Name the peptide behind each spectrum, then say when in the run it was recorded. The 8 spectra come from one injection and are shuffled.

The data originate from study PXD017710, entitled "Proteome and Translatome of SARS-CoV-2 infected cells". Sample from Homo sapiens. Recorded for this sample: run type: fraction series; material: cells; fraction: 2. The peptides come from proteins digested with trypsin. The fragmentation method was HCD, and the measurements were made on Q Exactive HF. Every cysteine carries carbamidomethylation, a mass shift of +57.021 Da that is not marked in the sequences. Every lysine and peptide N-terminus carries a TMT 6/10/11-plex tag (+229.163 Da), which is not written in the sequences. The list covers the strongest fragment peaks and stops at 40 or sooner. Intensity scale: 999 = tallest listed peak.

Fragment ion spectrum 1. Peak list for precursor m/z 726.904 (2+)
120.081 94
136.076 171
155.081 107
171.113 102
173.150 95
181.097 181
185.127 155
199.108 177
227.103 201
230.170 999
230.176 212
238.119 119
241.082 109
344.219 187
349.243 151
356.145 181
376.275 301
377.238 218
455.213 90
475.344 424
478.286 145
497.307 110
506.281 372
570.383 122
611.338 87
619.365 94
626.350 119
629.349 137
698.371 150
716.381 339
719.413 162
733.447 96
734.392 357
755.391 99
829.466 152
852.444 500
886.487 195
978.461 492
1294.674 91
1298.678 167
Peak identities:
mz,ion
376.275,y1 +K
475.344,y2 +V
719.413,y4 +ED
377.238,b1 +F
506.281,b2 +E
619.365,b3 +L
734.392,b4 +D
978.461,b6 +ED
716.381,b4-H2O
349.243,a1
478.286,a2
120.081,immonium F
230.170,tag ion
Candidate peptides:
1. FELDEDVK: 99%
RT: 78.7 min

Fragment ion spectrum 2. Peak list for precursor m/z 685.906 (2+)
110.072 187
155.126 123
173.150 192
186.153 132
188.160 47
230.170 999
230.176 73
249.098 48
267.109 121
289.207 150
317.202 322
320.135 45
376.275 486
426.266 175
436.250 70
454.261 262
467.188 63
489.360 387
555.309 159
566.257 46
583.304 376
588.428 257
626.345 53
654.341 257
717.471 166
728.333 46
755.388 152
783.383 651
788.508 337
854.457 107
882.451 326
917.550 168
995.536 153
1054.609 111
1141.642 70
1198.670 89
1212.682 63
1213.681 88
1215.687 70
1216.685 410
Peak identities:
mz,ion
376.275,y1 +K
489.360,y2 +L
588.428,y3 +V
717.471,y4 +E
788.508,y5 +A
917.550,y6 +E
1054.609,y7 +H
317.202,b1 +S
454.261,b2 +H
583.304,b3 +E
654.341,b4 +A
783.383,b5 +E
882.451,b6 +V
995.536,b7 +L
436.250,b2-H2O
289.207,a1
426.266,a2
555.309,a3
626.345,a4
755.388,a5
854.457,a6
249.098,int HE-H2O
267.109,int HE
467.188,int HEAE
110.072,immonium H
230.170,tag ion
Candidate peptides:
1. SHEAEVLK: 99%
RT: 22.4 min

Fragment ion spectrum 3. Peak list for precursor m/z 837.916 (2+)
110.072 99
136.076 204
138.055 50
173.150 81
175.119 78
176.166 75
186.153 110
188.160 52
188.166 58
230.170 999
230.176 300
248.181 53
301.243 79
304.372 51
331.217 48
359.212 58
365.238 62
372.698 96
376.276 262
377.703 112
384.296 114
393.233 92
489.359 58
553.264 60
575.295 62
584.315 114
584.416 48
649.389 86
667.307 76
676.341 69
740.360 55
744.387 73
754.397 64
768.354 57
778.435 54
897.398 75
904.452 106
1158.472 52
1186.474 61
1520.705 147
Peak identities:
mz,ion
376.276,y1 +K
489.359,y2 +L
649.389,y3 +C
778.435,y4 +E
393.233,b1 +Y
553.264,b2 +C
667.307,b3 +N
768.354,b4 +T
897.398,b5 +E
1186.474,b7 +EC
365.238,a1
740.360,a4
1158.472,a7
136.076,immonium Y
230.170,tag ion
Candidate peptides:
1. YCNTEECLK: 99%
RT: 42.2 min

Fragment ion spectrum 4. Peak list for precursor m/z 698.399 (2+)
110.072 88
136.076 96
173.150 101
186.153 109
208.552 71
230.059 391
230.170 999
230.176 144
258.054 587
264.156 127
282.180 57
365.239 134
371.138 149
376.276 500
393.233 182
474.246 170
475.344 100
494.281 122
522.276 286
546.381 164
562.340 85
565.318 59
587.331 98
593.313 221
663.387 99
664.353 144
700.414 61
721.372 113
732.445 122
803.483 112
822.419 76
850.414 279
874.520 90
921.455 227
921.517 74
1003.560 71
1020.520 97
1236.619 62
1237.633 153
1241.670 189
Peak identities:
mz,ion
376.276,y1 +K
475.344,y2 +V
546.381,y3 +A
732.445,y5 +GE
803.483,y6 +A
874.520,y7 +A
1003.560,y8 +E
393.233,b1 +Y
522.276,b2 +E
593.313,b3 +A
664.353,b4 +A
721.372,b5 +G
850.414,b6 +E
921.455,b7 +A
1020.520,b8 +V
365.239,a1
494.281,a2
565.318,a3
822.419,a6
136.076,immonium Y
230.170,tag ion
Candidate peptides:
1. YEAAGEAVK: 99%
RT: 38.3 min

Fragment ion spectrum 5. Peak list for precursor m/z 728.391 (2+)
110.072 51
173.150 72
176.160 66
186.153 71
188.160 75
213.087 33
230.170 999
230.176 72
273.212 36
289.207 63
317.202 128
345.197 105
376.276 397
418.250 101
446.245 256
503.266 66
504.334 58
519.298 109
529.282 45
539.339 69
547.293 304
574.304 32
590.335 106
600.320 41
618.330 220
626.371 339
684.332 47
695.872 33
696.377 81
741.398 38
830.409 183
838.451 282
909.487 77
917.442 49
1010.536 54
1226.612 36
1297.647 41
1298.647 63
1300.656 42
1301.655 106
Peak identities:
mz,ion
376.276,y1 +K
539.339,y2 +Y
626.371,y3 +S
741.398,y4 +D
838.451,y5 +P
909.487,y6 +A
1010.536,y7 +T
317.202,b1 +S
446.245,b2 +E
547.293,b3 +T
618.330,b4 +A
830.409,b6 +PD
917.442,b7 +S
529.282,b3-H2O
600.320,b4-H2O
289.207,a1
418.250,a2
519.298,a3
590.335,a4
213.087,int PD
230.170,tag ion
Candidate peptides:
1. SETAPDSYK: 99%
RT: 27.6 min

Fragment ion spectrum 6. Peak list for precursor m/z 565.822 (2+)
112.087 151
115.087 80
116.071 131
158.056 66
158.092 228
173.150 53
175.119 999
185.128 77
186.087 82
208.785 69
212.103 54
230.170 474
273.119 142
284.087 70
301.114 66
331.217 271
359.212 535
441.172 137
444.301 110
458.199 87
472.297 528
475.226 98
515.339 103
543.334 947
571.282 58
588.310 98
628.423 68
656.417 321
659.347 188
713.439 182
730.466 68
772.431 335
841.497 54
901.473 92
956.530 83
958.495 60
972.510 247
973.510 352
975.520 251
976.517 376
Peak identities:
mz,ion
175.119,y1 +R
475.226,y4 +GQD
588.310,y5 +L
659.347,y6 +A
772.431,y7 +L
359.212,b1 +E
472.297,b2 +L
543.334,b3 +A
656.417,b4 +L
713.439,b5 +G
841.497,b6 +Q
956.530,b7 +D
158.092,y1-NH3
273.119,y2-NH3
458.199,y4-NH3
571.282,y5-NH3
331.217,a1
444.301,a2
515.339,a3
628.423,a4
185.128,int LA
186.087,int GQ
301.114,int GQD
112.087,immonium R-NH3
230.170,tag ion
Candidate peptides:
1. ELALGQDR: 99%
RT: 36.0 min

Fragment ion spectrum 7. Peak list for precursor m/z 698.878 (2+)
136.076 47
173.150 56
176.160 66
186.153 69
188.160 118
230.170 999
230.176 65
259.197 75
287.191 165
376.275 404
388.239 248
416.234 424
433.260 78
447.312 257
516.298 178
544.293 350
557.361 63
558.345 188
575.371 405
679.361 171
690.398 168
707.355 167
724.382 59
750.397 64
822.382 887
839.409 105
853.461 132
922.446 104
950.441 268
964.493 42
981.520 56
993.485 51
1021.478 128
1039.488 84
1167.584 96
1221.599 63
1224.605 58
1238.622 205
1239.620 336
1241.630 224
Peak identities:
mz,ion
376.275,y1 +K
447.312,y2 +A
575.371,y3 +Q
690.398,y4 +D
853.461,y5 +Y
981.520,y6 +Q
287.191,b1 +G
416.234,b2 +E
544.293,b3 +Q
707.355,b4 +Y
822.382,b5 +D
950.441,b6 +Q
1021.478,b7 +A
557.361,y3-H2O
558.345,y3-NH3
964.493,y6-NH3
259.197,a1
388.239,a2
516.298,a3
679.361,a4
922.446,a6
993.485,a7
136.076,immonium Y
230.170,tag ion
Candidate peptides:
1. GEQYDQAK: 99%
RT: 18.7 min

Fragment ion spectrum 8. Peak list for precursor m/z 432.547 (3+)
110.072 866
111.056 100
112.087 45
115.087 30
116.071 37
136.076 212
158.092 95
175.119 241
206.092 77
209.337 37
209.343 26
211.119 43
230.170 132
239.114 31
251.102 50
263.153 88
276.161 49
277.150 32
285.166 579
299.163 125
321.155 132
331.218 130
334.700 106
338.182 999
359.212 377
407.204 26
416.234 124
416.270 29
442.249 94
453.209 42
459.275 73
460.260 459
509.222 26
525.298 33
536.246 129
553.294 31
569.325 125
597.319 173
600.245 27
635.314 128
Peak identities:
mz,ion
175.119,y1 +R
338.182,y2 +Y
453.209,y3 +D
600.245,y4 +M(+15.99)
359.212,b1 +E
460.260,b2 +T
597.319,b3 +H
299.163,b3 2+
158.092,y1-NH3
321.155,y2-NH3
536.246,y4-CH4SO
635.314,y5-CH4SO
442.249,b2-H2O
331.218,a1
569.325,a3
211.119,int TH-CO
239.114,int TH
110.072,immonium H
112.087,immonium R-NH3
136.076,immonium Y
230.170,tag ion
Candidate peptides:
1. ETHVM(+15.99)DYR: 99%
RT: 11.2 min